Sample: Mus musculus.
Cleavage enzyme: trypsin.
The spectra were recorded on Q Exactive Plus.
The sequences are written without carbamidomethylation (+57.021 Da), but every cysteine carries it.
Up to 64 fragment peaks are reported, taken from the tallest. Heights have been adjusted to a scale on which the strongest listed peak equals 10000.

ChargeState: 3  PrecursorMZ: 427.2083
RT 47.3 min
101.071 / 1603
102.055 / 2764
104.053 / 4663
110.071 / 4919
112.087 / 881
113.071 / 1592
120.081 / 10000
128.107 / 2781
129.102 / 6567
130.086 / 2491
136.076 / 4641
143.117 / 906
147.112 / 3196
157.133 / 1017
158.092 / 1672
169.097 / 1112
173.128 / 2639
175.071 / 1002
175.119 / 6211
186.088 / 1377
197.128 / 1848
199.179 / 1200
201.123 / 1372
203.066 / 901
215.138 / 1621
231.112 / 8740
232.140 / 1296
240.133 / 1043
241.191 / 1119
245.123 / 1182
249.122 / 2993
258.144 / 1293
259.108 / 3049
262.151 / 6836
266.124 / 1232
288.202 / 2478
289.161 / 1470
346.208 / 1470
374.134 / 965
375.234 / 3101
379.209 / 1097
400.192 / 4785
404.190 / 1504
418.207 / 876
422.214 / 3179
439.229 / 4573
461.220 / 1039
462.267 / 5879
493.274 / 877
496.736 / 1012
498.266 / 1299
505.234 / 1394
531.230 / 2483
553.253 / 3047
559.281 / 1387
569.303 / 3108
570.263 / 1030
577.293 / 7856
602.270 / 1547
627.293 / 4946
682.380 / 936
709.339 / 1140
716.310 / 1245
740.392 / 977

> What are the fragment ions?
imm F 120.081; y(1)-H2O 129.102; b(3) 400.192; imm M 104.053; y(1) 147.112; y(10)-H2O(2+) 553.253; y(1)-NH3 130.086; b(4) 531.230; imm Q 101.071; b(5) 602.270; internal ANAF 404.190; y(3) 346.208; y(2)-NH3 258.144; b(6) 716.310; b(4)(2+) 266.124; imm R-NH3 112.087; y(4) 493.274; internal AFAQ 418.207

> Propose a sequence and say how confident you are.
RQDMANAFAQK (0.90)

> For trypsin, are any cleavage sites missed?
Number missed: 1, directly after R1.